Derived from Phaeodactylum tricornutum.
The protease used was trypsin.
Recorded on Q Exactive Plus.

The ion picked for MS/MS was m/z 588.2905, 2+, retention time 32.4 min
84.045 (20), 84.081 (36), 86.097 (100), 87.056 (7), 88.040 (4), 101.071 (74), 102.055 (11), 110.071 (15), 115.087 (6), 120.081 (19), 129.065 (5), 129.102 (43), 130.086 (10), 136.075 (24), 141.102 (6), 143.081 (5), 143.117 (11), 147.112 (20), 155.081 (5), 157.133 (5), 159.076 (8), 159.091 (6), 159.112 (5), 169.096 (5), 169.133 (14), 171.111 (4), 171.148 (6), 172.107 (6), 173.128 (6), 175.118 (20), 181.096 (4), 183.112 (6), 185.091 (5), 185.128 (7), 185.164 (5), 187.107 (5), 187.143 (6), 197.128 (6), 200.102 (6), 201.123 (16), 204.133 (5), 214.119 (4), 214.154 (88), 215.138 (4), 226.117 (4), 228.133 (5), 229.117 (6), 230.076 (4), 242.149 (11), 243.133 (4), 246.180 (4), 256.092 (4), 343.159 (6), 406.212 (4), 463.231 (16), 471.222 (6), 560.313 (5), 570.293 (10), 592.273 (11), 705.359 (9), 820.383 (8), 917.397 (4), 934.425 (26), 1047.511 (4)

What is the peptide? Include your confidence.
1) (cam)-ALNDLEGC(cam)VK (prob. 0.85)
2) another sequence or form (prob. 0.15)

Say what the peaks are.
[(86.097, "imm L/I"), (214.154, "a2+"), (101.071, "a1+"), (129.102, "y1-H2O+"), (84.081, "imm K-NH3"), (934.425, "y8+"), (147.112, "y1+"), (84.045, "imm E-H2O"), (201.123, "internal-DL-CO"), (463.231, "y4+"), (102.055, "imm E"), (592.273, "y5+"), (242.149, "b2+"), (130.086, "y1-NH3+"), (705.359, "y6+"), (820.383, "y7+"), (87.056, "imm N"), (229.117, "internal-DL"), (343.159, "internal-LND"), (471.222, "b4+"), (129.065, "b1+"), (228.133, "internal-LN"), (406.212, "y3+"), (230.076, "internal-ND"), (246.180, "y2+"), (215.138, "internal-LE-CO"), (917.397, "y8-NH3+"), (243.133, "internal-LE"), (88.040, "imm D"), (1047.511, "y9+")]

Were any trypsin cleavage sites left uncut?
Zero.

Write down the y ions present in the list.
y1, y2, y3, y4, y5, y6, y7, y8 and y9.

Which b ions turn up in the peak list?
b1, b2 and b4.